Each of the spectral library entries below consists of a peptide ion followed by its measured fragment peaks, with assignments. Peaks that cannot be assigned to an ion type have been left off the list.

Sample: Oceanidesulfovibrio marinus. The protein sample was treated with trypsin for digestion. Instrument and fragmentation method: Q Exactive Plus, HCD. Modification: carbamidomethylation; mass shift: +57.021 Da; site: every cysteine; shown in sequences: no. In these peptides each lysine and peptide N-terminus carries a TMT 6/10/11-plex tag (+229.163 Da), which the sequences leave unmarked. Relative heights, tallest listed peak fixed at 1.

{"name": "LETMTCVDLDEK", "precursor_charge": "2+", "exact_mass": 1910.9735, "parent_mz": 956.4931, "masses": [133.043, 230.170, 315.258, 343.253, 376.274, 444.301, 472.296, 487.307, 505.317, 545.348, 573.343, 603.319, 620.344, 676.389, 686.375, 704.383, 733.428, 777.434, 805.432, 848.455, 937.470, 947.487, 965.461, 1036.539, 1064.531, 1107.552, 1179.557, 1208.599, 1292.641, 1339.645, 1407.666, 1440.689, 1536.717, 1551.716, 1552.732, 1569.726], "heights": [0.03, 0.85, 0.15, 0.37, 0.46, 0.06, 0.41, 0.05, 1.00, 0.04, 0.22, 0.02, 0.15, 0.04, 0.03, 0.19, 0.47, 0.01, 0.13, 0.17, 0.02, 0.26, 0.08, 0.02, 0.09, 0.12, 0.30, 0.14, 0.04, 0.08, 0.27, 0.12, 0.08, 0.02, 0.02, 0.11], "annotation": ["immonium C(cam)", "intact tag", "a1", "b1", "y1", "a2", "b2", "y2-18", "y2", "a3", "b3", "y3-17", "y3", "a4", "b4-18", "b4", "y4", "a5", "b5", "y5", "a6", "p-18^2", "b6", "a7", "b7", "y7", "b8", "y8", "b9", "y9", "b10", "y10", "b11", "y11-18", "y11-18+i", "y11"]}
How sure: near certain